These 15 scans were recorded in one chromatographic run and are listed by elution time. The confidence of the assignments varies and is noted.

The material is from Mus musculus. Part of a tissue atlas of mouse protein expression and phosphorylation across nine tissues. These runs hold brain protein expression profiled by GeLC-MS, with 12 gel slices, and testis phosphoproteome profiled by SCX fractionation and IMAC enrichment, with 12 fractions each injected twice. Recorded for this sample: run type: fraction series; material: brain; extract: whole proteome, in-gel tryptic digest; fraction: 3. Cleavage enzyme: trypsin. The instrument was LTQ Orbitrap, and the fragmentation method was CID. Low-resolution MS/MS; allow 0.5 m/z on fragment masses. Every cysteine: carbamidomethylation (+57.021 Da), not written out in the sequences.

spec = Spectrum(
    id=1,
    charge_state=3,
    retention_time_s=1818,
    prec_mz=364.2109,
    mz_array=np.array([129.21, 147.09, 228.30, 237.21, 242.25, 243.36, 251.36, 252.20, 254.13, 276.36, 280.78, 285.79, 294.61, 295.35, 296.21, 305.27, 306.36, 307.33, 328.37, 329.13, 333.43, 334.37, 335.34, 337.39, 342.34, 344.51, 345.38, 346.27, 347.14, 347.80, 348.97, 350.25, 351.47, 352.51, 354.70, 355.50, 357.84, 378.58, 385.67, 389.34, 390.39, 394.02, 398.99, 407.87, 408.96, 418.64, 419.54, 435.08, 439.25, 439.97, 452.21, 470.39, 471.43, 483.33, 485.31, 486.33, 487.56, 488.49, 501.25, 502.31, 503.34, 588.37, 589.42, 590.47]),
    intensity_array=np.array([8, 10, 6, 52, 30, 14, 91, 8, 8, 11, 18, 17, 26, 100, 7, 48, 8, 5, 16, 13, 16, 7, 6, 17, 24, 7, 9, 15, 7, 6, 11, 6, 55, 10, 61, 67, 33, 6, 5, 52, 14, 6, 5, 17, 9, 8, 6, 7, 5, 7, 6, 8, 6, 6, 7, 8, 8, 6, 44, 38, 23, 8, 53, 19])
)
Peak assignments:
y1 +K: 147.09
y2 +E: 276.36
y3 +L: 389.34
y5 +SL: 589.42
y5++: 295.35
b5: 501.25
b5++: 251.36
b6 +S: 588.37
b6++: 294.61
b7++ +L: 351.47
b8++ +L: 407.87
b7-H2O++: 342.34
precursor-H2O+++: 357.84
y3 iso1: 390.39
y5 iso1: 590.47
Best hit: GKESVSLLEK at M+1, almost certain

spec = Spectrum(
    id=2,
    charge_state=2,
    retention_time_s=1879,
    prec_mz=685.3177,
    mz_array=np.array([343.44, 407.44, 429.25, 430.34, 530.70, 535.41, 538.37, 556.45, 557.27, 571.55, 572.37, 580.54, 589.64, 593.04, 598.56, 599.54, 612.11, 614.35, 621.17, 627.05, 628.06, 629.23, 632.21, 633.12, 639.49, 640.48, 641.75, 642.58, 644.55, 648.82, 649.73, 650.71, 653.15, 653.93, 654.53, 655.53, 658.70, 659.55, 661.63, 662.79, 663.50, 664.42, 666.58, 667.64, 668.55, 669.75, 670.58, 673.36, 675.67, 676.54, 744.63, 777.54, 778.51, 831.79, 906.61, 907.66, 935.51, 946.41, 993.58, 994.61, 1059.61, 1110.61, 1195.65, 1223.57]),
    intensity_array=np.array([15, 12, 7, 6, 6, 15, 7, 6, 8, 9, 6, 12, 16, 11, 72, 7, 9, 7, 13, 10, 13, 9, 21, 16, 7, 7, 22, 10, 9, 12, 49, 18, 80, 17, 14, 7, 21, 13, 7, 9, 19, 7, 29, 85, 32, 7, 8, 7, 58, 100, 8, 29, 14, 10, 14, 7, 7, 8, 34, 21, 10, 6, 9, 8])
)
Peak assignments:
y3 +FLK: 407.44
y4 +Q: 535.41
y5 +Q: 663.50
y6 +N: 777.54
y7 +E: 906.61
y8 +S: 993.58
y10 +N(+0.98)S: 1195.65
y10++: 598.56
b10: 1110.61
b11 +L: 1223.57
b9-NH3: 946.41
a9: 935.51
precursor-H2O++: 676.54
y5 iso1: 664.42
y6 iso1: 778.51
y7 iso1: 907.66
y8 iso1: 994.61
Best hit: SSN(+0.98)SSENQQFLK, highly likely / SSNSSEN(+0.98)QQFLK, less likely

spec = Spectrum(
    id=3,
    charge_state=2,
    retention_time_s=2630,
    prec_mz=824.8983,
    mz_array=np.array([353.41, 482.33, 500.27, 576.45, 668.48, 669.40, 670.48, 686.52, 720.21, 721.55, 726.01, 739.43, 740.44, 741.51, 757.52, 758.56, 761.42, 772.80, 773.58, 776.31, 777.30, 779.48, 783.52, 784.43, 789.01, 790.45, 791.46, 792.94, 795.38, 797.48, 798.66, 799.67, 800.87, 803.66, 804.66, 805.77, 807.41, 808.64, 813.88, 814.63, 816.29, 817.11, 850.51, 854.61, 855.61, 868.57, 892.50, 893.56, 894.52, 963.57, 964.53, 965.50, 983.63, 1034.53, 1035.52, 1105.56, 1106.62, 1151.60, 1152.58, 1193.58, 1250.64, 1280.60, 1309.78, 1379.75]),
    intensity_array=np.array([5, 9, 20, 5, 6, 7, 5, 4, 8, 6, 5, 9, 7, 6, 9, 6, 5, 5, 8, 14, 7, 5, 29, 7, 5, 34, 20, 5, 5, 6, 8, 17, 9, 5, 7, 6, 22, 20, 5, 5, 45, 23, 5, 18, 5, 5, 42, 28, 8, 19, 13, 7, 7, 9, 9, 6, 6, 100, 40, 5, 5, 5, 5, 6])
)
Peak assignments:
y7: 795.38
y8 +P: 892.50
y9 +A: 963.57
y9++: 482.33
y10 +A: 1034.53
y11 +A: 1105.56
b8: 686.52
b9 +A: 757.52
b10 +P: 854.61
b4-NH3: 353.41
b8-H2O: 668.48
b8-NH3: 669.40
b9-H2O: 739.43
b11-H2O: 983.63
precursor-H2O++: 816.29
b10 iso1: 855.61
y8 iso1: 893.56
y9 iso1: 964.53
Best hit: QAGLSSAAAPFSSDSPR, highly likely

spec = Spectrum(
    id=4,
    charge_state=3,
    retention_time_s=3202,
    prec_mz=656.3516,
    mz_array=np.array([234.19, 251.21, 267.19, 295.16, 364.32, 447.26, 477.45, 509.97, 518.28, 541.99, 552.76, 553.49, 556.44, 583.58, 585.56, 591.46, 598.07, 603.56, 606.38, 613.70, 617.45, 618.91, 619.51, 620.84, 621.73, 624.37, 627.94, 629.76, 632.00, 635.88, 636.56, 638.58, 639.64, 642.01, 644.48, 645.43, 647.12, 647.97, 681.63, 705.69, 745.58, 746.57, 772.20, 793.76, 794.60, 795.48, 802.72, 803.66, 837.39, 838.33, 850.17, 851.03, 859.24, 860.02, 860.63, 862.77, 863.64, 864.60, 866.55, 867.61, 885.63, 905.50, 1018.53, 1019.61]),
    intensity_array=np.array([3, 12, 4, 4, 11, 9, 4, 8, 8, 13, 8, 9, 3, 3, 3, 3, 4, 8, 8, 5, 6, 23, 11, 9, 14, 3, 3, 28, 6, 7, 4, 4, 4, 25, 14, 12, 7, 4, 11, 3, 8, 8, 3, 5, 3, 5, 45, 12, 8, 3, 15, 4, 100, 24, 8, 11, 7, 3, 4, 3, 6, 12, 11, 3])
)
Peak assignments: nothing assigned
Best hit: unidentified

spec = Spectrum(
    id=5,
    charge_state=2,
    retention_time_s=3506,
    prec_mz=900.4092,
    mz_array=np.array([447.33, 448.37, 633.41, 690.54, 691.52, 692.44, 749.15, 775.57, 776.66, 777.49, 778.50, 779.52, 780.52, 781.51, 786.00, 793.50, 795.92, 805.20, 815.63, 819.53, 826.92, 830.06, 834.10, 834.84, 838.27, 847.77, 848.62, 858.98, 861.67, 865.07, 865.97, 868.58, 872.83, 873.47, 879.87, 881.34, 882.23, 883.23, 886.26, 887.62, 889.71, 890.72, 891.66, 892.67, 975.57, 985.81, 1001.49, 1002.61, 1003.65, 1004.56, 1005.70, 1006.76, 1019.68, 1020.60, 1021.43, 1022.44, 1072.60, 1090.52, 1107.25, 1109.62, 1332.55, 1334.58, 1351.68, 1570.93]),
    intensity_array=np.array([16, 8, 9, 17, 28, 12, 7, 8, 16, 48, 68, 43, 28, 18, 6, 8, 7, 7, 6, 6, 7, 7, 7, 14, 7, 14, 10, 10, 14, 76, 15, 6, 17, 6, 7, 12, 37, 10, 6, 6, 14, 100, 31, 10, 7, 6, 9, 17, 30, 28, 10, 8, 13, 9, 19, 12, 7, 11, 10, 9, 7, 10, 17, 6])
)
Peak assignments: nothing assigned
Best hit: unknown

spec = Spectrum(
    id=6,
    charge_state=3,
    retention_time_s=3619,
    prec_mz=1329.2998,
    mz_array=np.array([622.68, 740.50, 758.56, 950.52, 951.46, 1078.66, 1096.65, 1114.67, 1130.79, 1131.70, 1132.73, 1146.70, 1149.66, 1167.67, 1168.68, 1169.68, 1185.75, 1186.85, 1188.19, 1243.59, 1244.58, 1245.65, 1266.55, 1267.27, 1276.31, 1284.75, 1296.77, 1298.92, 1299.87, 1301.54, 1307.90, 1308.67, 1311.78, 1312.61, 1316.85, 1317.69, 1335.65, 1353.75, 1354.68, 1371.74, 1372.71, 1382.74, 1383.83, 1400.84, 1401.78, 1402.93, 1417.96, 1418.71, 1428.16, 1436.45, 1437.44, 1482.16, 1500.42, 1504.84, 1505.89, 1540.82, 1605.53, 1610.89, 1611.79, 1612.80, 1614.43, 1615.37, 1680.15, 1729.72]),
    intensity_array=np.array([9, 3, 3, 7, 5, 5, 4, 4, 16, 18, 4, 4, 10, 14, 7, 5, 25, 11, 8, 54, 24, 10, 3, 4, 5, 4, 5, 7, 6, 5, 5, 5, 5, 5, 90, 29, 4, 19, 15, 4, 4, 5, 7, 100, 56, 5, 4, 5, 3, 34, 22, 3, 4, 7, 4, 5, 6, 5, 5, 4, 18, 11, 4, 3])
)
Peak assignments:
y8: 950.52
y10 +PV: 1146.70
y11 +P: 1243.59
y11++: 622.68
y14 +SSS: 1504.84
y21++: 1130.79
y22++ +D: 1188.19
y24++ +PC: 1316.85
y26++ +PA: 1400.84
y27++ +A: 1436.45
y31++: 1614.43
b7: 758.56
b11: 1114.67
b12 +A: 1185.75
b14 +PA: 1353.75
b16 +PC: 1610.89
b25++: 1284.75
b27++ +SS: 1371.74
b7-H2O: 740.50
b11-H2O: 1096.65
b12-H2O: 1167.67
y8 iso1: 951.46
b12-H2O iso1: 1168.68
b12 iso1: 1186.85
y11 iso1: 1244.58
b14 iso1: 1354.68
y14 iso1: 1505.89
b16 iso1: 1611.79
Best hit: LLSTITEPTSAAPAPCDPSLVEETSSSPPVSEESEVDR at M+1, highly likely

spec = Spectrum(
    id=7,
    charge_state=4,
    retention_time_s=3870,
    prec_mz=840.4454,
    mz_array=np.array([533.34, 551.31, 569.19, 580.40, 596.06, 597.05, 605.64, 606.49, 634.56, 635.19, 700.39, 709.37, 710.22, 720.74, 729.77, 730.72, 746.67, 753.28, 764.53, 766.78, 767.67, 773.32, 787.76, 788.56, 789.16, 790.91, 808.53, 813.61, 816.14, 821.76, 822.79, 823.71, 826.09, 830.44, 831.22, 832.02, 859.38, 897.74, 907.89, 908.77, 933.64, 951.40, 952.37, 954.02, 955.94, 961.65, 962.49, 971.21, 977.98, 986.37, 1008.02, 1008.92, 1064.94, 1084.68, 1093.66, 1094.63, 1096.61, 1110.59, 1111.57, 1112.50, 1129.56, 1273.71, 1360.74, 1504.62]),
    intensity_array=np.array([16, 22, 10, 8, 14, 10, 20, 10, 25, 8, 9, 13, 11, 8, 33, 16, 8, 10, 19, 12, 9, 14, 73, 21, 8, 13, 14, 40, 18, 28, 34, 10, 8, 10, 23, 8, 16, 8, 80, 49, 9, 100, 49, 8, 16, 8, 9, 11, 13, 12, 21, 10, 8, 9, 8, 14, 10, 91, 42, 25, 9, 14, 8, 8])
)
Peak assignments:
y14++: 831.22
y15++ +G: 859.38
y16++ +P: 907.89
y17++ +S: 951.40
y18++ +I: 1008.02
y20++ +EN: 1129.56
y26+++: 977.98
b10++: 551.31
b13++ +ENI: 729.77
b15++ +SP: 821.76
b20++: 1084.68
b26+++: 954.02
b8-H2O: 808.53
b18-H2O++: 961.65
Best hit: KIGELEVGQM(+15.99)ENISPGQIIDEPIRPVN(+0.98)IPR, about even / KIGELEVGQM(+15.99)ENISPGQ(+0.98)IIDEPIRPVNIPR, less likely / KIGELEVGQM(+15.99)EN(+0.98)ISPGQIIDEPIRPVNIPR, less likely

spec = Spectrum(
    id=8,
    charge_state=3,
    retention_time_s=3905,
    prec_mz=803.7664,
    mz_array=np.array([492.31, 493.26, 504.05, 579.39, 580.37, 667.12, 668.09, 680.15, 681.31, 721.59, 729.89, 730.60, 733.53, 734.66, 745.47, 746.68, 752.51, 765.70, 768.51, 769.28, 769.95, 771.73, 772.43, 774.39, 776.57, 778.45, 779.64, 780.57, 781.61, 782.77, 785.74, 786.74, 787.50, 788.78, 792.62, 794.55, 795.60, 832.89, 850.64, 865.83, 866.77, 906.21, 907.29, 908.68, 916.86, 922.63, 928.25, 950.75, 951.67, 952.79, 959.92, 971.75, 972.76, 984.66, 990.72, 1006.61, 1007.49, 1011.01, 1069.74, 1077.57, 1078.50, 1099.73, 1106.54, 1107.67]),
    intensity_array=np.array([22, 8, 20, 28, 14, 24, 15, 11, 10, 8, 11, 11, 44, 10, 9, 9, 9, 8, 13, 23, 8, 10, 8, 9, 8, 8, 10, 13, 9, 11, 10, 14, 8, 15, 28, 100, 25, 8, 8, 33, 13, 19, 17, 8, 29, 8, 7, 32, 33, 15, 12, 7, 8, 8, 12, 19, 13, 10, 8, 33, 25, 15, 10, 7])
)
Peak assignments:
y4: 492.31
y5 +S: 579.39
y7 +VT: 779.64
y8 +A: 850.64
y9 +T: 951.67
y14++: 667.12
b11: 794.55
b13 +LV: 1006.61
b14 +A: 1077.57
b19++: 729.89
b20++ +T: 780.57
b22++ +AV: 865.83
b24++ +TS: 959.92
b11-H2O: 776.57
b24-H2O++: 950.75
y4 iso1: 493.26
y5 iso1: 580.37
b11 iso1: 795.60
y9 iso1: 952.79
b13 iso1: 1007.49
b14 iso1: 1078.50
Best hit: PSGPGAGGGVGLVAPGAGVTAVTSPFTK, highly likely

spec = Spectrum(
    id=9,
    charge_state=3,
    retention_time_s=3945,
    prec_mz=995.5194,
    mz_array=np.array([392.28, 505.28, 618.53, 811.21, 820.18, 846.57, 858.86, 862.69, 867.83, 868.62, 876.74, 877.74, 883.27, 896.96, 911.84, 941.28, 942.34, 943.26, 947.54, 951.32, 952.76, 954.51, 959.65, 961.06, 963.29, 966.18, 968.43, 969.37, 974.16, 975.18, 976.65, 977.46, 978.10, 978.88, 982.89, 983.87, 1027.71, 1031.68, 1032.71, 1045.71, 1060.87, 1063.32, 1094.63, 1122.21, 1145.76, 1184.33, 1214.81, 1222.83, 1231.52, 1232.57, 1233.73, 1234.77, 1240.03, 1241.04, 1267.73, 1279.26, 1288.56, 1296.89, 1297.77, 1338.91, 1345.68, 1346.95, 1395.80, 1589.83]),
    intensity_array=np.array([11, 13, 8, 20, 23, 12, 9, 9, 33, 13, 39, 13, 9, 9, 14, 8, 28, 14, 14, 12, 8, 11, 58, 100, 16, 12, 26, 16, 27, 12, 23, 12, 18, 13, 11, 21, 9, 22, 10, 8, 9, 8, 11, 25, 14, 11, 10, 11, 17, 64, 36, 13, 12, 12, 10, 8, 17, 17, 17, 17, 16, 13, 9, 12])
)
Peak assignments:
y4: 392.28
y5 +I: 505.28
y6 +I: 618.53
y8 +DL: 846.57
y12: 1232.57
y13 +I: 1345.68
y18++: 951.32
b13: 1395.80
b15++ +DQ: 820.18
b16++ +I: 876.74
b23++: 1240.03
b24++ +I: 1296.89
b16-H2O++ or b16-NH3++: 867.83
y19++ or y10: 1031.68
y11 or y21-H2O++: 1145.76
y12 iso1: 1233.73
Best hit: LTGHLGPVM(+15.99)CLTVDQISNGQDLIITGSK at M+1, highly likely

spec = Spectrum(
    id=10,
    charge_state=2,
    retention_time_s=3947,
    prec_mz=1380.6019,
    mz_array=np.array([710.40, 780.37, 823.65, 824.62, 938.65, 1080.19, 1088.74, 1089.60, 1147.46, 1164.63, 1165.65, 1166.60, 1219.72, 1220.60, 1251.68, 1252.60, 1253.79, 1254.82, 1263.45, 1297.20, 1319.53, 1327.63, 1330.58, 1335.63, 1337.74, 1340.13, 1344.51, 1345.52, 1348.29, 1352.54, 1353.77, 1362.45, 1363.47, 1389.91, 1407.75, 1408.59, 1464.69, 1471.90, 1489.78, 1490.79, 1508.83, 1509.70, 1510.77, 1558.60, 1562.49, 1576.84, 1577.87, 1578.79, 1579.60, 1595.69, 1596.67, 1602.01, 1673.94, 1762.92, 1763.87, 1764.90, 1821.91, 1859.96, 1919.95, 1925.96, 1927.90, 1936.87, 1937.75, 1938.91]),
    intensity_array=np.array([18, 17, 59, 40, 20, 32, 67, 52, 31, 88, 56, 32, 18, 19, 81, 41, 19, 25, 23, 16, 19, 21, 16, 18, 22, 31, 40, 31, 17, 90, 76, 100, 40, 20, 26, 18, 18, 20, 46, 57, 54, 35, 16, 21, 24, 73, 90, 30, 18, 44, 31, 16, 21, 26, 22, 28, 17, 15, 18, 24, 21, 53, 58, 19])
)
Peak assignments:
y6: 710.40
y7 +I: 823.65
y8 +D: 938.65
y10 +PE: 1164.63
y11 +S: 1251.68
y12 +T: 1352.54
y13 +H: 1489.78
y14 +S: 1576.84
y15 +W: 1762.92
y16 +Y: 1925.96
y18++ +YS: 1088.74
y20++ +FD: 1219.72
y21++ +S: 1263.45
b11: 1407.75
b12 +T: 1508.83
b13 +S: 1595.69
b15 +PE: 1821.91
b16 +D: 1936.87
y12-NH3: 1335.63
y22-H2O++: 1327.63
y7 iso1: 824.62
y10 iso1: 1165.65
y11 iso1: 1252.60
b11 iso1: 1408.59
b12 iso1: 1509.70
b13 iso1: 1596.67
y15 iso1: 1763.87
b16 iso1: 1937.75
Best hit: SFSFDYSYWSHTSPEDINYASQK at M+1, almost certain

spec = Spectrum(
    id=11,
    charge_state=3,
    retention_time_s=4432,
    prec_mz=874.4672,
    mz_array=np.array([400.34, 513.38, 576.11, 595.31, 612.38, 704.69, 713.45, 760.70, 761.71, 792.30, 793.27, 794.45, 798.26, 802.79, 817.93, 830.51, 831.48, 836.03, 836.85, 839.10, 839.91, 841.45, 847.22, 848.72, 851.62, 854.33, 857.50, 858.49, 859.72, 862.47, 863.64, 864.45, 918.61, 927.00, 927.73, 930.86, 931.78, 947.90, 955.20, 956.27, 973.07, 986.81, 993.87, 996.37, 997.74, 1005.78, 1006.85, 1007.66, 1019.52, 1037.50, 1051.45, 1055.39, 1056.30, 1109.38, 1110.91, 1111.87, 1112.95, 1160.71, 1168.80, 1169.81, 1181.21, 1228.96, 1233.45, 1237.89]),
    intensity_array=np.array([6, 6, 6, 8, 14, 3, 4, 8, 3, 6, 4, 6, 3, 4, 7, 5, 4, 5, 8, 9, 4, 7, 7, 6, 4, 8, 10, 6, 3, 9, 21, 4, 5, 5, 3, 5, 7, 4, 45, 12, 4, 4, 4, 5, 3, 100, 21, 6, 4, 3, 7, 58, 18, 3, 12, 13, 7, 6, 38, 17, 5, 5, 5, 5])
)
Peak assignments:
y8: 857.50
y16++: 862.47
y18++ +GQ: 955.20
y19++ +T: 1005.78
y20++ +V: 1055.39
y21++ +L: 1111.87
y22++ +N: 1168.80
b3 +VWN: 400.34
b5 +LV: 612.38
b6 +T: 713.45
b5-NH3: 595.31
y8 iso1: 858.49
Best hit: VWNLVTGQEIMSLGVHPNN(+0.98)VVSVK, about even / VWNLVTGQEIMSLGVHPN(+0.98)NVVSVK, less likely

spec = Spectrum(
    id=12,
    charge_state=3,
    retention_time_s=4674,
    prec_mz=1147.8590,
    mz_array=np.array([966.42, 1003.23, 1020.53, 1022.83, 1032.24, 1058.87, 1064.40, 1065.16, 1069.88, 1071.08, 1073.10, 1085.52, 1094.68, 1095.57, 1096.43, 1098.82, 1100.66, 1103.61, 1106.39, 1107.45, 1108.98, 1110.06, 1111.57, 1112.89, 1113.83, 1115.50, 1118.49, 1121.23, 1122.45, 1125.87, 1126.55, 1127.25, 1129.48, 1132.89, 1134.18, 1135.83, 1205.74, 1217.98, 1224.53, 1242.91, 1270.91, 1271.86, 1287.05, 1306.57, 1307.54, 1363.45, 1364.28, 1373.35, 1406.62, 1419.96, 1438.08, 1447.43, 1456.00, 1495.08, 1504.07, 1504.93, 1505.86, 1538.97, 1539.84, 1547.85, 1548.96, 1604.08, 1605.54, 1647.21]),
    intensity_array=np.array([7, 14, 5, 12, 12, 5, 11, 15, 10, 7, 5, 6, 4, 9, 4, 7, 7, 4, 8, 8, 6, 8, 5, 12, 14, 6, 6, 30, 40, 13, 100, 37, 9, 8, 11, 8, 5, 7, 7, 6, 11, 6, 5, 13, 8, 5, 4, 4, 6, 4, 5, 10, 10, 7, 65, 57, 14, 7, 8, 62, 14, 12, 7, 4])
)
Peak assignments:
y10: 966.42
y11 +Q(+0.98): 1095.57
y12 +E: 1224.53
y24++: 1270.91
y25++ +A: 1306.57
y28++ +ANI: 1456.00
y29++ +P: 1504.07
y30++ +S: 1547.85
y30+++: 1032.24
y31++ +I: 1604.08
y31+++: 1069.88
b28++: 1447.43
y29+++ or y19++: 1003.23
y11 iso1: 1096.43
Best hit: FSISPANIASFSLTHLTDSDIEQ(+0.98)GGSSEDGDKD, more likely than not

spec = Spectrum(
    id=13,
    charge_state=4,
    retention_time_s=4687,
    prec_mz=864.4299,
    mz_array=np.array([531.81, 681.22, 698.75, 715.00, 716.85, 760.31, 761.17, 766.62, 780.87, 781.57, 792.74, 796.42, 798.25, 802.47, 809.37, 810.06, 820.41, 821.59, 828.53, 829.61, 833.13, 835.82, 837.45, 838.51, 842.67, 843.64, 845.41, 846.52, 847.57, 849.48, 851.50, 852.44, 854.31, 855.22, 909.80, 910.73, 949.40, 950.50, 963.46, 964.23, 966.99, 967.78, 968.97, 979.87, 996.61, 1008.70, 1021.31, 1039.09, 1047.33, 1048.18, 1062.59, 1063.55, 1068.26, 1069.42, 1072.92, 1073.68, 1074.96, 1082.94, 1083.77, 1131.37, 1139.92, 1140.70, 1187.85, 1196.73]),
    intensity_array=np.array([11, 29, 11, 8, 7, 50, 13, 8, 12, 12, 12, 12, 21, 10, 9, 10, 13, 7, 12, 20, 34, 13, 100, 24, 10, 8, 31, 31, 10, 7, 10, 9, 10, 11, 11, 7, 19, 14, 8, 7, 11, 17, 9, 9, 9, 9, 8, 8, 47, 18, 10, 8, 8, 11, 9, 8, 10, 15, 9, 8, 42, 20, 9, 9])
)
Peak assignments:
y16++: 810.06
y17++ +A: 845.41
y20++ +CDE: 1047.33
y21++ +A: 1082.94
y22++ +N: 1139.92
y23++ +L: 1196.73
b8: 820.41
b9 +E: 949.40
b10 +I: 1062.59
y8-NH3: 849.48
y15++ or y22+++: 760.31
y19++ or b18++: 967.78
b8 iso1: 821.59
b9 iso1: 950.50
b10 iso1: 1063.55
Best hit: CAM(+15.99)GITAVEILNACDEAVPAAVDSLSHPAVN(+0.98)LK at M+1, about even / CAM(+15.99)GITAVEILNACDEAVPAAVDSLSHPAVNLK at M+2, less likely / CAM(+15.99)GITAVEILN(+0.98)ACDEAVPAAVDSLSHPAVNLK at M+1, less likely

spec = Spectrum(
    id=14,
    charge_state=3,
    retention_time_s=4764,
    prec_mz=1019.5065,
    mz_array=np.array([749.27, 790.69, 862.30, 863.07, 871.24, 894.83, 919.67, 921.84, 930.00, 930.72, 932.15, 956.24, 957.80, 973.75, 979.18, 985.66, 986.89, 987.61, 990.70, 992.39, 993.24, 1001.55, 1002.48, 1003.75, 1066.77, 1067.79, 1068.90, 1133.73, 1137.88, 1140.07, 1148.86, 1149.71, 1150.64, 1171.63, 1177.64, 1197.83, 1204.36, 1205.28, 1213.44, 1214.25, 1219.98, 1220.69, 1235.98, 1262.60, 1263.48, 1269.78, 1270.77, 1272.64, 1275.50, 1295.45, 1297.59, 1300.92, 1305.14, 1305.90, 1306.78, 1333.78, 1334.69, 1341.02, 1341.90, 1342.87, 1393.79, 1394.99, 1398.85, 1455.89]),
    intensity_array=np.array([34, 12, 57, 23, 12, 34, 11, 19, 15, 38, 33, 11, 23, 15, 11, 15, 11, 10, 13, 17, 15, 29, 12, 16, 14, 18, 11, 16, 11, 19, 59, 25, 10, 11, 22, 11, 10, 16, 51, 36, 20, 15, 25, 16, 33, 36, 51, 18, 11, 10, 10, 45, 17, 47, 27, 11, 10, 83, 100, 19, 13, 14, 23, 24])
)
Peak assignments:
y8: 919.67
y13++: 749.27
y15++ +PE: 862.30
y16++ +H: 930.72
y19++ +YCL: 1148.86
y20++ +E: 1213.44
y21++ +L: 1269.78
y22++ +A: 1305.14
y23++ +A: 1341.02
y24+++ +L: 932.15
b11: 1333.78
b19++: 1133.73
b22++ +LGN: 1275.50
b24++ +VF: 1398.85
b11 iso1: 1334.69
Best hit: DFLAALEYCLHPEPQSQHELGNVFLK at M+1, more likely than not / DFLAALEYCLHPEPQSQHELGN(+0.98)VFLK, less likely / DFLAALEYCLHPEPQSQ(+0.98)HELGNVFLK, less likely

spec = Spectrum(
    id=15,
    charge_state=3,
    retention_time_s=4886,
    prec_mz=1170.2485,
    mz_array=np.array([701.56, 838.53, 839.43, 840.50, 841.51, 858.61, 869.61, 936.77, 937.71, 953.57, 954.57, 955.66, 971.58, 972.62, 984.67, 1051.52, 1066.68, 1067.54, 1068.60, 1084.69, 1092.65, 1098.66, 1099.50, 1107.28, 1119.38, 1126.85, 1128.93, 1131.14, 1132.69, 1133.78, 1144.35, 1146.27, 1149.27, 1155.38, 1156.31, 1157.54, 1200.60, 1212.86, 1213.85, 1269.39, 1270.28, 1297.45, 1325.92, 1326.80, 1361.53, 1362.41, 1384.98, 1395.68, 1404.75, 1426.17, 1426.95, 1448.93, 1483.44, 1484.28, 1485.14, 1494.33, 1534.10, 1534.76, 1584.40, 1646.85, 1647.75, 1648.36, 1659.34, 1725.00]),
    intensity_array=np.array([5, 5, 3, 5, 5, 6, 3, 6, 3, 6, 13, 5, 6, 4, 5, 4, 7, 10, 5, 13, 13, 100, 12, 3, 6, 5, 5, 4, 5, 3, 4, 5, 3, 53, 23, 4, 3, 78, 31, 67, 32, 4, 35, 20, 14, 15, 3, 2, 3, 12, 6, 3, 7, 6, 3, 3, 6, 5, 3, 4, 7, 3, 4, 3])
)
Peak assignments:
y7: 838.53
y21++: 1155.38
y22++ +D: 1212.86
y23++ +I: 1269.39
y24++ +L: 1325.92
y25++ +A: 1361.53
y26++ +E: 1426.17
y27++ +D: 1483.44
y30++ +PET: 1646.85
y30+++: 1098.66
b9: 971.58
b10 +I: 1084.69
b21++: 1132.69
b9-NH3: 954.57
b10-NH3: 1067.54
y30-H2O+++ or y30-NH3+++: 1092.65
y7 iso1: 839.43
b9-NH3 iso1: 955.66
b9 iso1: 972.62
b10-NH3 iso1: 1068.60
Best hit: NTPETDEALIDPNILSLNILSSGYVHPAQDDR at M+1, about even / NTPETDEALIDPN(+0.98)ILSLNILSSGYVHPAQDDR, less likely / NTPETDEALIDPNILSLN(+0.98)ILSSGYVHPAQDDR, less likely